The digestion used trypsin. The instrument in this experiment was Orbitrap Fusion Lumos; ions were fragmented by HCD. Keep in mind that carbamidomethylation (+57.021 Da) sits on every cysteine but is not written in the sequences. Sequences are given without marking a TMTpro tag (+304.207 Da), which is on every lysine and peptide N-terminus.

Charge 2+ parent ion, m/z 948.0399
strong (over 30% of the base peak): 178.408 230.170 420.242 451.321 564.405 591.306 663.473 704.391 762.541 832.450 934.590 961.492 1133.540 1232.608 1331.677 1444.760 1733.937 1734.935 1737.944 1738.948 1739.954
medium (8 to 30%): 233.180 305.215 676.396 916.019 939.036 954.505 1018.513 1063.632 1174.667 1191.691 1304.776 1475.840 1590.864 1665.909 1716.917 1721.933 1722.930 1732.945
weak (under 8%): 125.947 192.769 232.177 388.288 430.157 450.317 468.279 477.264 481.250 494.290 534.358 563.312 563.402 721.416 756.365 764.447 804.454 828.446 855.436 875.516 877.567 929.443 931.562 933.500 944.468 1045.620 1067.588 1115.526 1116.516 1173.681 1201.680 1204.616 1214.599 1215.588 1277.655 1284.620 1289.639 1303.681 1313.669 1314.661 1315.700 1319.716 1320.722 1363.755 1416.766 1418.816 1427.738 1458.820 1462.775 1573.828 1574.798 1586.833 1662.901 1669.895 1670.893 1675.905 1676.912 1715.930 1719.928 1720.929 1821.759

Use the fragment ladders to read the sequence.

At charge 2+, a precursor m/z of 948.0399 gives a neutral mass of 1894.065 Da.

The y-ion series, read from the C-terminus, with a start of 19.018 (water plus a proton):
y1 451.321: +432.303 = K(+304.21)
y2 564.405: +113.084 = L/I
y3 663.473: +99.068 = V
y4 762.541: +99.068 = V
y5 877.567: +115.026 = D
y6 934.590: +57.023 = G
y7 1063.632: +129.042 = E
y8 1191.691: +128.059 = Q
y9 1304.776: +113.085 = L/I
y10 1418.816: +114.040 = N
y11 1475.840: +57.024 = G
From the final y ion to the whole peptide (MH+): 419.23 = D with the terminal +304.21

For the b series, read from the N-terminus and start from a proton (1.007):
b1 420.242: +419.235 = D with the terminal +304.21
b2 477.264: +57.022 = G
b3 591.306: +114.042 = N
b4 704.391: +113.085 = L/I
b5 832.450: +128.059 = Q
b6 961.492: +129.042 = E
b7 1018.513: +57.021 = G
b8 1133.540: +115.027 = D
b9 1232.608: +99.068 = V
b10 1331.677: +99.069 = V
b11 1444.760: +113.083 = L/I
From the end of the b ladder to the whole peptide (MH+, less water): 432.30 = K(+304.21)

Peptide match DGNIQEGDVVLK; calc. mass 1894.066 Da. The steps do not tell L from I, so the letters chosen there are not shown by the ladders.

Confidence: 0.99
Labelled peaks: 451.321 -> y1; 1133.540 -> b8; 564.405 -> y2; 1331.677 -> b10; 1232.608 -> b9; 591.306 -> b3; 704.391 -> b4; 420.242 -> b1; 961.492 -> b6; 832.450 -> b5; 1444.760 -> b11; 934.590 -> y6; 762.541 -> y4; 663.473 -> y3; 1063.632 -> y7; 1475.840 -> y11; 939.036 -> p-H2O++; 676.396 -> a4; 1191.691 -> y8; 305.215 -> whole tag; 1174.667 -> y8-NH3; 1018.513 -> b7; 1304.776 -> y9; 477.264 -> b2; 1116.516 -> b8-NH3; 877.567 -> y5; 1173.681 -> y8-H2O; 1204.616 -> a9; 933.500 -> a6; 563.312 -> a3; 1427.738 -> b11-NH3; 1045.620 -> y7-H2O; 804.454 -> a5; 1303.681 -> a10; 1215.588 -> b9-NH3; 430.157 -> int(QEGD); 1214.599 -> b9-H2O; 1418.816 -> y10; 1115.526 -> b8-H2O; 1416.766 -> a11; 944.468 -> b6-NH3; 1314.661 -> b10-NH3; 1313.669 -> b10-H2O; 1458.820 -> y11-NH3